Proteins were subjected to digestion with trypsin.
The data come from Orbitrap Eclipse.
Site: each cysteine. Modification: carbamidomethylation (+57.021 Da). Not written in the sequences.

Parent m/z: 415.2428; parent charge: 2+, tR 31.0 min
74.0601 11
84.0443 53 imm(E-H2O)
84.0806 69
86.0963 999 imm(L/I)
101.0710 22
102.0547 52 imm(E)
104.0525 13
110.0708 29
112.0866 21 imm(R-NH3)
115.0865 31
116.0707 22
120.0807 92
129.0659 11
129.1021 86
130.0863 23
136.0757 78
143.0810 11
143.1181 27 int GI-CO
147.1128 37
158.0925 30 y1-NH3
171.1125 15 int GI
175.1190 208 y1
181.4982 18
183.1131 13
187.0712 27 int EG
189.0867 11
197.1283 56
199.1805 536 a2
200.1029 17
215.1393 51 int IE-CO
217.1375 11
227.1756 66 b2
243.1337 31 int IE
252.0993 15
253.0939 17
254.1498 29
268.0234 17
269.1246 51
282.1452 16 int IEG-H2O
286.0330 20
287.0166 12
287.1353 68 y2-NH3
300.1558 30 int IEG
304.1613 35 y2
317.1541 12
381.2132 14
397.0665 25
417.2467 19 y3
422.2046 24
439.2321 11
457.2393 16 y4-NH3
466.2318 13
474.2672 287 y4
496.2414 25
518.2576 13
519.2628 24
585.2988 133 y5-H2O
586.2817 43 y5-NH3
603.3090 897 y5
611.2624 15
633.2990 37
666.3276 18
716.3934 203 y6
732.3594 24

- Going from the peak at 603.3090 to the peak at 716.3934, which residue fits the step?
  Taking the difference yields 113.0844, in agreement with leucine or isoleucine (L/I), residue mass 113.0841.

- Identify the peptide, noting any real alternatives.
  LIEGIER - 0.99

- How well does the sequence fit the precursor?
  The m/z calculates to 415.2425, so the error is +0.6 ppm.

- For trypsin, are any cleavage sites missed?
  Missed cleavages: none.

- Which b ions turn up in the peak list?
  b2.